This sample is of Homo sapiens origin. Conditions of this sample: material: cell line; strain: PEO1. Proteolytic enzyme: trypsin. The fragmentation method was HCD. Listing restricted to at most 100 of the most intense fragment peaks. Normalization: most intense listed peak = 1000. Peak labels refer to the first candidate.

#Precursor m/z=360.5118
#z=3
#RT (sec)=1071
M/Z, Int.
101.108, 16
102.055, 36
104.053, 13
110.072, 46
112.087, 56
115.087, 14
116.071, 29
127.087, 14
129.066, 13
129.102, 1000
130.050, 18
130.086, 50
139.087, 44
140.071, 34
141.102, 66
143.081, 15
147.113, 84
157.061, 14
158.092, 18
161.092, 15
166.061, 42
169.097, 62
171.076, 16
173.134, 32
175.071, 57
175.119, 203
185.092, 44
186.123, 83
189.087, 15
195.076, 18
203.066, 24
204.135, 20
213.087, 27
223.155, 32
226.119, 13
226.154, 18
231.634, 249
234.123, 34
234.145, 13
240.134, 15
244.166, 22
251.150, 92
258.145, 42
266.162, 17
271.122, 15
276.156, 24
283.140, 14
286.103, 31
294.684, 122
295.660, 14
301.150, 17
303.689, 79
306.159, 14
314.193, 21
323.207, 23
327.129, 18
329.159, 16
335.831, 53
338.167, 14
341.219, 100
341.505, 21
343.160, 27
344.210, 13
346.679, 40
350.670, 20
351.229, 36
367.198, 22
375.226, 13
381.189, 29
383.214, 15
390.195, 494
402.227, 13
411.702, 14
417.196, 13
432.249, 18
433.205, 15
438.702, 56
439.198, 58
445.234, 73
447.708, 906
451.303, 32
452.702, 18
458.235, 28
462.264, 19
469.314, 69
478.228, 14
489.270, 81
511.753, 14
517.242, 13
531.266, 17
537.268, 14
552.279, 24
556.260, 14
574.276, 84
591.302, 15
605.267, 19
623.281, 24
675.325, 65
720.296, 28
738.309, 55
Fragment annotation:
175.119: y1
462.264: y3
231.634: y3^2
591.302: y4
346.679: y5^2
390.195: y6^2
447.708: y7^2
511.753: y8^2
341.505: y8^3
186.123: b2
301.150: b3
158.092: y1-NH3
314.193: y2-NH3
445.234: y3-NH3
574.276: y4-NH3
675.325: y5-NH3
338.167: y5-NH3^2
381.189: y6-H2O^2
438.702: y7-H2O^2
439.198: y7-NH3^2
169.097: b2-NH3
283.140: b3-H2O
161.092: int(ST-CO)
171.076: int(ST-H2O)
175.071: int(DS-CO)
189.087: int(ST)
203.066: int(DS)
101.108: immonium K
102.055: immonium E
104.053: immonium M
112.087: immonium R-NH3
Match: GKDSTEMRR (confidence 99%)
PTMs: none; Elemental formula: C41H74N16O16S; Bonds covered: 7 of 8; Protein match: Importin subunit alpha-1 (KPNA2, P52292); Residues: 21-29; Species: Homo sapiens